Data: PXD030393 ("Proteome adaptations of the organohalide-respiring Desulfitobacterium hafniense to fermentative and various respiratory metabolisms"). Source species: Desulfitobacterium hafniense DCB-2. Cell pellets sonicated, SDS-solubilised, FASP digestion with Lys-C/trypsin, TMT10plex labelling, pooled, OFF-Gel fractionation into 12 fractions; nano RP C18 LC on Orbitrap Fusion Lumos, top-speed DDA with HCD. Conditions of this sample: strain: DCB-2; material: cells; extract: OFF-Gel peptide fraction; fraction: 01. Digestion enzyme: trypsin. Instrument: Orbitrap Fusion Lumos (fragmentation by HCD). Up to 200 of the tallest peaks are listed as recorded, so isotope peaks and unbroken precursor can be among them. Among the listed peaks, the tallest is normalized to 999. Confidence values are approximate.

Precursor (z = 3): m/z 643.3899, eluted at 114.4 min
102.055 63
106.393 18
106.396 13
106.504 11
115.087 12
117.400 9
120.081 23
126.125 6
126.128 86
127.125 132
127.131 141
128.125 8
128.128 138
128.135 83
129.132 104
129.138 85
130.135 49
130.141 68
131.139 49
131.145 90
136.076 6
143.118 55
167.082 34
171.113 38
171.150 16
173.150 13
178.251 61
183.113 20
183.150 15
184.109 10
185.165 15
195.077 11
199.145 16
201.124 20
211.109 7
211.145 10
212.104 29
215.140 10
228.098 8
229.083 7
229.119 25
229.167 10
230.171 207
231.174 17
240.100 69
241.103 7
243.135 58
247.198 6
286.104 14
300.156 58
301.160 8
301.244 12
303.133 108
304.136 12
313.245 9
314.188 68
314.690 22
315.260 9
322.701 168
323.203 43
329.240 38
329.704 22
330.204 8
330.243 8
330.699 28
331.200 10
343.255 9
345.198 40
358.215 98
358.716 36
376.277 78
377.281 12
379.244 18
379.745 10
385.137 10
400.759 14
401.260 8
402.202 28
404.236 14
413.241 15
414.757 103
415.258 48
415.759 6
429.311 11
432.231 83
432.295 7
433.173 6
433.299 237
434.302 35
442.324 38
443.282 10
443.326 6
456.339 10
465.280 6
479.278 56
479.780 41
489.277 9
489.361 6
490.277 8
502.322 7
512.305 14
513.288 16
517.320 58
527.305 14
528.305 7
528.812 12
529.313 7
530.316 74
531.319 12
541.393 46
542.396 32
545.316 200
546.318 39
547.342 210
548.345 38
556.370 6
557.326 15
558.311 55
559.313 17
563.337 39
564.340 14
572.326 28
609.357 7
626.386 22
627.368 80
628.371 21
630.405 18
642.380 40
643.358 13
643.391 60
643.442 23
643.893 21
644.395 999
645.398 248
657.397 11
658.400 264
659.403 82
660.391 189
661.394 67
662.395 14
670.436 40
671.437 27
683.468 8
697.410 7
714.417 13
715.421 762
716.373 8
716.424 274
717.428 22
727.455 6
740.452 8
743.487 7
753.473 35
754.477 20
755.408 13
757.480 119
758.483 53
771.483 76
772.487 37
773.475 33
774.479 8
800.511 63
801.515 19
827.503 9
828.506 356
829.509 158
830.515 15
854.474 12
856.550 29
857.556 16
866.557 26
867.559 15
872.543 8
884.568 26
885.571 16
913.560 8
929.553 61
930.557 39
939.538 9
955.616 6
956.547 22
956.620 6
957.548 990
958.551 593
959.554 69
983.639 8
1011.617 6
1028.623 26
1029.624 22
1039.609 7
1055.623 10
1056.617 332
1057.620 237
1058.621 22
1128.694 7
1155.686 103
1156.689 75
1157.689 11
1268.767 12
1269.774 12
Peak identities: 102.055 = E immonium, 126.125 = tag reporter, 126.128 = tag reporter, 127.125 = tag reporter, 127.131 = tag reporter, 128.125 = tag reporter, 128.128 = tag reporter, 128.135 = tag reporter, 129.132 = tag reporter, 129.138 = tag reporter, 130.135 = tag reporter, 130.141 = tag reporter, 131.139 = tag reporter, 131.145 = tag reporter, 143.118 = int(LG-CO), 171.113 = int(LG), 171.150 = int(VV-CO), 183.113 = int(SI-H2O), 199.145 = int(VV), 201.124 = int(SI), 211.109 = int(EV-H2O), 215.140 = int(LE-CO), 228.098 = int(P[Oxidation]N), 229.119 = int(EV), 230.171 = cleaved tag, 231.174 = cleaved tag iso1, 243.135 = int(LE), 300.156 = int(GLE), 301.160 = int(GLE) iso1, 330.699 = y4++, 331.200 = y4++ iso1, 345.198 = b1, 376.277 = y1, 377.281 = y1 iso1, 404.236 = a2, 413.241 = int(LGLE), 432.231 = b2, 433.299 = y2, 434.302 = y2 iso1, 517.320 = a3, 527.305 = b3-H2O, 528.305 = b3-H2O iso1, 530.316 = y3-NH3, 531.319 = y3-NH3 iso1, 545.316 = b3, 546.318 = b3 iso1, 547.342 = y3, 548.345 = y3 iso1, 627.368 = y10-NH3++, 630.405 = a4, 642.380 = y4-H2O, 643.391 = precursor+++, 658.400 = b4, 659.403 = b4 iso1, 660.391 = y4, 661.394 = y4 iso1, 662.395 = y4 iso2, 697.410 = b5-H2O, 715.421 = b5, 716.424 = b5 iso1, 717.428 = b5 iso2, 740.452 = y12-NH3++, 773.475 = y5, 774.479 = y5 iso1, 800.511 = a6, 801.515 = a6 iso1, 828.506 = b6, 829.509 = b6 iso1, 830.515 = b6 iso2, 872.543 = y6, 929.553 = a7, 930.557 = a7 iso1, 939.538 = b7-H2O, 957.548 = b7, 958.551 = b7 iso1, 959.554 = b7 iso2, 1028.623 = a8, 1029.624 = a8 iso1, 1056.617 = b8, 1057.620 = b8 iso1, 1058.621 = b8 iso2, 1155.686 = b9, 1156.689 = b9 iso1, 1157.689 = b9 iso2, 1268.767 = b10, 1269.774 = b10 iso1
Rank 1: [TMT6plex]-DSILGLEVVLP[Oxidation]NGK[TMT6plex] (0.70)
Observed mass: 1927.148 Da